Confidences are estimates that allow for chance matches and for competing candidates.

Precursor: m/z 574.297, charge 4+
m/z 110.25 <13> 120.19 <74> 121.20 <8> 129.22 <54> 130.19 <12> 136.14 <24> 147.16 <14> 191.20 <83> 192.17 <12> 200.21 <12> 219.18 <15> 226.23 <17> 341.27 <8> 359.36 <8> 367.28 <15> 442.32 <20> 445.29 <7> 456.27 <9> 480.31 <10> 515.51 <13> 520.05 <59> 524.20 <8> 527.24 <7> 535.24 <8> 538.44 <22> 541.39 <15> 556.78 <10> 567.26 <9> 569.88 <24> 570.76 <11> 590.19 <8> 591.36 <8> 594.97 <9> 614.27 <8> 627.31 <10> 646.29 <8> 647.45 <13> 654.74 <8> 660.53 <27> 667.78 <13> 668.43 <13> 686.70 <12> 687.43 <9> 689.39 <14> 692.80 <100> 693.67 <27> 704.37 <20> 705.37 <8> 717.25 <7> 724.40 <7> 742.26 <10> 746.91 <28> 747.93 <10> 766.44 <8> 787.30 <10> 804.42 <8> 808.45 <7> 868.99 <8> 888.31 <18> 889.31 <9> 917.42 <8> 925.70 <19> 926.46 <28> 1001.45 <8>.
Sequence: AFPKDDASKPVHLTC(+57.02)FIGYK
Estimated confidence: confident, 99%
Modified residues: carbamidomethylation on C15
Molecular formula: C106H160N26O29S
Theoretical neutral mass: 2293.1565 Da
Matched intensity: 50%
Cleavages seen: 10 of 19
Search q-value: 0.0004
Neutral mass: 2293.159 Da
Order not fixed by the main ion series: A1-F2, K4-K9, P10-H12, G18-Y19
Matched peaks: 147.16 y1; 367.28 y3; 480.31 y4; 627.31 y5; 787.30 y6; 888.31 y7; 1001.45 y8; 667.78 y11++; 660.53 y17+++; 692.80 y18+++; 219.18 b2; 647.45 b12++; 704.37 b13++; 129.22 y1-H2O; 766.44 y13-H2O++; 191.20 a2; 804.42 a8; 541.39 b5-H2O or y14+++; 110.25 imm(H); 120.19 imm(F); 136.14 imm(Y); 889.31 y7 iso1

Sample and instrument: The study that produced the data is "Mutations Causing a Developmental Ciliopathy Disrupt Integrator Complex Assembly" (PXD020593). Species listed for the study: Drosophila melanogaster and Homo sapiens. Conditions of this sample: strain: S2. Enzyme: trypsin. Instrument used: Orbitrap Fusion. Expect fragment mass errors of up to 0.5 m/z.